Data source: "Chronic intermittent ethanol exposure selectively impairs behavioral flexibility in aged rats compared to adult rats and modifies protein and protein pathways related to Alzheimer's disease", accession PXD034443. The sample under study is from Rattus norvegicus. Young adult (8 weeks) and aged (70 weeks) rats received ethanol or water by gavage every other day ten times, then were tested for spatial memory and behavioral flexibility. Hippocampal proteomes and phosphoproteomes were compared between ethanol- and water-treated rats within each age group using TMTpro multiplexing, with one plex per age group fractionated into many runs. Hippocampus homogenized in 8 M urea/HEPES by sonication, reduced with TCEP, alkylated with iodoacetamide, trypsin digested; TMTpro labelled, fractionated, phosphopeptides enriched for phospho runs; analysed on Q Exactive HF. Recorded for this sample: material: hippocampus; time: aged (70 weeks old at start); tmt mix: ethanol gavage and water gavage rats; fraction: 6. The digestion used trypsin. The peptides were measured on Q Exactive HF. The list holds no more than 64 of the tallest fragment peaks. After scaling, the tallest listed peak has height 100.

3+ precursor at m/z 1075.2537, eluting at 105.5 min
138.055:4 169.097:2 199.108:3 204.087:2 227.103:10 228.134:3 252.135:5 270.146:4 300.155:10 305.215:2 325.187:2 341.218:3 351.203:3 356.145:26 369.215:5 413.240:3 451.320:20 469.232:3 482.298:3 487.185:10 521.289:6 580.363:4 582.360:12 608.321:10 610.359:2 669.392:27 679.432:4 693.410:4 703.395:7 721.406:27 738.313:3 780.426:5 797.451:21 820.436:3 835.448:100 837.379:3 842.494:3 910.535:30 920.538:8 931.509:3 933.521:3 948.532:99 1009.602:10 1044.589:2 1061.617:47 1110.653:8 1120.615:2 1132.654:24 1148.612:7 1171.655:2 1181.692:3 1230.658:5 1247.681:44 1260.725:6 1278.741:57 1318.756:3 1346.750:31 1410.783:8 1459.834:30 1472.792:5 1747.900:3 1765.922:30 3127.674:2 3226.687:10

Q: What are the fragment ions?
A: [(169.10, "internal PA"), (199.11, "internal PE-CO"), (227.10, "internal PE"), (228.13, "internal IN"), (252.14, "internal PAT-H2O"), (270.15, "internal PAT"), (300.16, "internal LAD"), (305.22, "tag ion"), (341.22, "internal INI"), (356.15, "internal PEE"), (369.22, "internal PATV"), (413.24, "internal ILAD"), (451.32, "y1"), (469.23, "internal LPEE"), (482.30, "internal PATVL"), (487.19, "internal PEEM"), (521.29, "b2"), (582.36, "y2"), (608.32, "b3"), (610.36, "internal PATVLQ"), (669.39, "y3"), (693.41, "a4"), (703.40, "b4-H2O"), (721.41, "b4"), (780.43, "y4-NH3"), (797.45, "y4"), (835.45, "b5"), (910.54, "y5"), (920.54, "a6"), (931.51, "b6-NH3"), (948.53, "b6"), (1009.60, "y6"), (1044.59, "b7-NH3"), (1061.62, "b7"), (1110.65, "y7"), (1132.65, "b8"), (1181.69, "y8"), (1230.66, "b9-NH3"), (1247.68, "b9"), (1260.73, "y9-H2O"), (1278.74, "y9"), (1318.76, "a10"), (1346.75, "b10"), (1459.83, "b11"), (1747.90, "y13-NH3")]

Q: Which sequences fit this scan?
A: (tmtpro)-TDSINILADVLPEEMPATVLQSMK(tmtpro)
Est. probability: 99%

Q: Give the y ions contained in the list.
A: y1, y2, y3, y4, y5, y6, y7, y8 and y9.